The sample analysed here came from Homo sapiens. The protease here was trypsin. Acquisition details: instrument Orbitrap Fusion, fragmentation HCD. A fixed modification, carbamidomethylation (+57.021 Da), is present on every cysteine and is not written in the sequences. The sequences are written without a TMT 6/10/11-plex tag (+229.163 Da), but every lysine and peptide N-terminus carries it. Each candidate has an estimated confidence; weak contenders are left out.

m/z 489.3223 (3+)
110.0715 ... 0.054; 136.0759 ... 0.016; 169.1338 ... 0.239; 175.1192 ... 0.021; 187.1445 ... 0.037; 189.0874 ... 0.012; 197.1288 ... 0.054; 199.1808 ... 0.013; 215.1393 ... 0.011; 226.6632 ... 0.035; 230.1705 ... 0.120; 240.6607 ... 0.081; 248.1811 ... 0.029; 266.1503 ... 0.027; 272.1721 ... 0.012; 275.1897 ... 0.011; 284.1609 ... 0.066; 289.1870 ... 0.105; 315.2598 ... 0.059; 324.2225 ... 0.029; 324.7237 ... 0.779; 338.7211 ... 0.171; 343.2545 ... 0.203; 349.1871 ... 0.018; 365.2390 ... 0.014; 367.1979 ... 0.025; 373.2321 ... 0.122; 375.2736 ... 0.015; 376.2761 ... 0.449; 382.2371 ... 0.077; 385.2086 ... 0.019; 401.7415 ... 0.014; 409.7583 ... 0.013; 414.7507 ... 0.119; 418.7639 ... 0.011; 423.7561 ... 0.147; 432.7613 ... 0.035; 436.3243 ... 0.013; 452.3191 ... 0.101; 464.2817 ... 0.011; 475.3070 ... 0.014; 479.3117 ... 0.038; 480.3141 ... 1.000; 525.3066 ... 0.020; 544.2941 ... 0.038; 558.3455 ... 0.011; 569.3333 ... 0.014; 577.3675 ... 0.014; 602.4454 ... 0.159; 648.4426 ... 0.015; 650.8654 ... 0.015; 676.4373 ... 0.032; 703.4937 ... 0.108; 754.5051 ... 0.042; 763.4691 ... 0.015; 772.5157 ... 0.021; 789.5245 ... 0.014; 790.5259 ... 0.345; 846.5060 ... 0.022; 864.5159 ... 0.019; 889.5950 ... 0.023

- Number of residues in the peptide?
  9 residues in total.

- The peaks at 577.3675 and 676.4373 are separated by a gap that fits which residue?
  A difference of 99.0698 is observed; it matches valine (V), residue mass 99.0684.

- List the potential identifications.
  1. IHPVSTIIK	0.99

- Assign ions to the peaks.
  Imm-H at 110.0715; internal-PV-CO at 169.1338; internal-TI-CO at 187.1445; internal-ST at 189.0874; internal-PV at 197.1288; internal-TI at 215.1393; tag ion at 230.1705; b_2++ at 240.6607; internal-PVS-H2O at 266.1503; internal-PVS at 284.1609; b_3++ at 289.1870; a_1+ at 315.2598; b_4++ at 338.7211; b_1+ at 343.2545; b_5-H2O++ at 373.2321; y_1+ at 376.2761; b_5++ at 382.2371; internal-PVST at 385.2086; b_6-H2O++ at 423.7561; b_6++ at 432.7613; a_2+ at 452.3191; b_2+ at 480.3141; b_3+ at 577.3675; y_3+ at 602.4454; a_4+ at 648.4426; b_4+ at 676.4373; y_4+ at 703.4937; b_5+ at 763.4691; y_5-H2O+ at 772.5157; y_5+ at 790.5259; b_6-H2O+ at 846.5060; b_6+ at 864.5159; y_6+ at 889.5950

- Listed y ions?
  y1, y3, y4, y5 and y6.

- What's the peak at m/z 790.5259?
  The ion y_5+ gives the peak at m/z 790.5259; it corresponds to the last 5 residues (STIIK), charge 1+.

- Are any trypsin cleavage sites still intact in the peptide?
  Missed sites: 0.

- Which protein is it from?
  L-lactate dehydrogenase A-like 6B (LDHAL6B, Q9BYZ2), residues 319 to 327.